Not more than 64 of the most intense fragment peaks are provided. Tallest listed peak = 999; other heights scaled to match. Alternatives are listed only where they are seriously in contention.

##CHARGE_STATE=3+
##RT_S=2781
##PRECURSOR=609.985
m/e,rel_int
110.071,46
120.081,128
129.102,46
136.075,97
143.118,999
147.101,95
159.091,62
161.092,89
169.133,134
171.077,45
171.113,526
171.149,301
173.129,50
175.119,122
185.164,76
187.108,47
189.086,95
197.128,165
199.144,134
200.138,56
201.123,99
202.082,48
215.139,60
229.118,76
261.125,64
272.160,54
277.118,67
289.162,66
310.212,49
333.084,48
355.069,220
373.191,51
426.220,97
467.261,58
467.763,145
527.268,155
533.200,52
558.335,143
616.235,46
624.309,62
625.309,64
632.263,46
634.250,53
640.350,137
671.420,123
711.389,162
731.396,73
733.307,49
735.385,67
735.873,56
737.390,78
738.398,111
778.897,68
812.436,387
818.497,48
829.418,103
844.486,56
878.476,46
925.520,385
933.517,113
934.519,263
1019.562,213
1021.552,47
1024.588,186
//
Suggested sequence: AVTSGDC[+57.0215]LVITALTHNR [0.99]
Mods: carbamidomethylation on C7 | Chemical formula: C76H130N24O26S | Intensity explained: 54% | Bond coverage: 12 of 16 | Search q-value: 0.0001 | Observed mass: 1826.933 Da | Stretches of unproven order: A1-V2, G5-L8
Labelled peaks: y(1) +R 175.119; y(2) +N 289.162; y(3) +H 426.220; y(4) +T 527.268; y(5) +L 640.350; y(6) +A 711.389; y(7) +T 812.436; y(8) +I 925.520; y(9) +V 1024.588; y(13)^2+ 735.385; y(14)^2+ +S 778.897; y(15)^2+ +T 829.418; b(2) +AV 171.113; b(3) +T 272.160; a(2) 143.118; int(TS-CO) 161.092; int(TS-H2O) 171.077; int(VT-CO) 173.129; int(TS) 189.086; int(IT-H2O) 197.128; int(VT) 201.123; int(IT) 215.139; int(GDC[+57.0215]) 333.084; int(C[+57.0215]LV) 373.191; imm. H 110.071

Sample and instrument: Organism of origin: Arabidopsis thaliana. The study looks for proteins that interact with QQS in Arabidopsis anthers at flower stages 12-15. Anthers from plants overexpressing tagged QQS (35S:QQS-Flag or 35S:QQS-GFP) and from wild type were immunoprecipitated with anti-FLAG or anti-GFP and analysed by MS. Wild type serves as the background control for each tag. Experimental condition: material: anthers; time: flower stage 12-15; genotype: QQS overexpression (35S:QQS-GFP); extract: anti-GFP immunoprecipitation. The protease here was trypsin. Run on LTQ, fragmented with HCD.